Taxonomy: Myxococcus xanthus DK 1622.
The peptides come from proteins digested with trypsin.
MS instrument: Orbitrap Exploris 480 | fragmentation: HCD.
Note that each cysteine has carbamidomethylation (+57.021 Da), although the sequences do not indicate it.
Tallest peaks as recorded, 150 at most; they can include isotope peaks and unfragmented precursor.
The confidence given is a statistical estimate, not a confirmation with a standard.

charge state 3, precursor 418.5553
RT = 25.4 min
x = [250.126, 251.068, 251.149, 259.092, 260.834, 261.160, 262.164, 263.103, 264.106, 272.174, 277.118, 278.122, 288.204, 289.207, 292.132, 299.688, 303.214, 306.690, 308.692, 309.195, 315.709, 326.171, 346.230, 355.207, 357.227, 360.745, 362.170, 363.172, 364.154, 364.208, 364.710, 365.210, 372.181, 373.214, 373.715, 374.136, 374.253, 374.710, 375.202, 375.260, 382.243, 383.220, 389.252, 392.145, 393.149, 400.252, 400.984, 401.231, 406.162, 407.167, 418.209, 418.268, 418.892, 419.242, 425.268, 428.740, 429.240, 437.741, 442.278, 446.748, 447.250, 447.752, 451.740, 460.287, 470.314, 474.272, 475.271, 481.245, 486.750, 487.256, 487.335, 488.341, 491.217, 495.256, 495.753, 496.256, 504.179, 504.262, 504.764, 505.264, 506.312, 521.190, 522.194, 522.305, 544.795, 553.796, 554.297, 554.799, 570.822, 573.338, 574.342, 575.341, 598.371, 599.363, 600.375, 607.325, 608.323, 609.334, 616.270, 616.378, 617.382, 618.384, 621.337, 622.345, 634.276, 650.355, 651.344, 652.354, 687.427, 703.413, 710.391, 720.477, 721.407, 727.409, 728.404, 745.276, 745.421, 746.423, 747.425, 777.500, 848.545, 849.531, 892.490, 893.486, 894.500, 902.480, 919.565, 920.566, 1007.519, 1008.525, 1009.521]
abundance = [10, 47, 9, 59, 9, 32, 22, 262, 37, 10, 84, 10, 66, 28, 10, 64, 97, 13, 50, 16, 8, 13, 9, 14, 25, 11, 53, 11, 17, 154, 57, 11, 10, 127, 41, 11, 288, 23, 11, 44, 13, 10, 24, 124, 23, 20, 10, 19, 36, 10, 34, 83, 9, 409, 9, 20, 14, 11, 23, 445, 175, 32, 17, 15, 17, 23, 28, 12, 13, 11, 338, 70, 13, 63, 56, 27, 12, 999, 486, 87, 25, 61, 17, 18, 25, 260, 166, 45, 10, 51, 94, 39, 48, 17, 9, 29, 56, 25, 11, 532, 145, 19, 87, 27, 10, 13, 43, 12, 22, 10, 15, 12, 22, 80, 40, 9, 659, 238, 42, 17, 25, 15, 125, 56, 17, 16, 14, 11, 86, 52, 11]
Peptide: FVDFEELAKR
Estimated confidence: very high, 99%
Runners-up: n/a
Mods: none; Formula: C58H88N14O17; Calculated monoisotopic mass: 1252.6452 Da; Error: -0.9 ppm; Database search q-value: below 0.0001; Source protein: Organic solvent ABC transporter (MXAN_3745, Q1D5Z6); Residues: 49-58; Taxon: Myxococcus xanthus; Precursor neutral mass: 1252.644 Da
Annotated peaks:
| m/z | ion |
|---|---|
| 303.214 | y2+ |
| 374.253 | y3+ |
| 487.335 | y4+ |
| 616.378 | y5+ |
| 308.692 | y5++ |
| 745.421 | y6+ |
| 373.214 | y6++ |
| 892.490 | y7+ |
| 446.748 | y7++ |
| 1007.519 | y8+ |
| 504.262 | y8++ |
| 553.796 | y9++ |
| 362.170 | b3+ |
| 357.227 | y3-NH3+ |
| 470.314 | y4-NH3+ |
| 598.371 | y5-H2O+ |
| 299.688 | y5-H2O++ |
| 727.409 | y6-H2O+ |
| 364.208 | y6-H2O++ |
| 437.741 | y7-H2O++ |
| 495.256 | y8-H2O++ |
| 544.795 | y9-H2O++ |
| 259.092 | internal EE |
| 263.103 | internal DF |
| 277.118 | internal FE |
| 374.136 | internal DFE-H2O |
| 392.145 | internal DFE |
| 406.162 | internal FEE |
| 491.217 | internal VDFE |
| 521.190 | internal DFEE |
| 264.106 | internal DF M+1 |
| 278.122 | internal FE M+1 |
| 309.195 | y5++ M+1 |
| 363.172 | b3+ M+1 |
| 364.710 | y6-H2O++ M+1 |
| 365.210 | y6-H2O++ M+2 |
| 373.715 | y6++ M+1 |
| 393.149 | internal DFE M+1 |
| 407.167 | internal FEE M+1 |
| 447.250 | y7++ M+1 |
| 447.752 | y7++ M+2 |
| 488.341 | y4+ M+1 |
| 495.753 | y8-H2O++ M+1 |
| 496.256 | y8-H2O++ M+2 |
| 504.764 | y8++ M+1 |
| 505.264 | y8++ M+2 |
| 522.194 | internal DFEE M+1 |
| 554.297 | y9++ M+1 |
| 554.799 | y9++ M+2 |
| 617.382 | y5+ M+1 |
| 618.384 | y5+ M+2 |
| 746.423 | y6+ M+1 |
| 747.425 | y6+ M+2 |
| 893.486 | y7+ M+1 |
| 1008.525 | y8+ M+1 |
| 1009.521 | y8+ M+2 |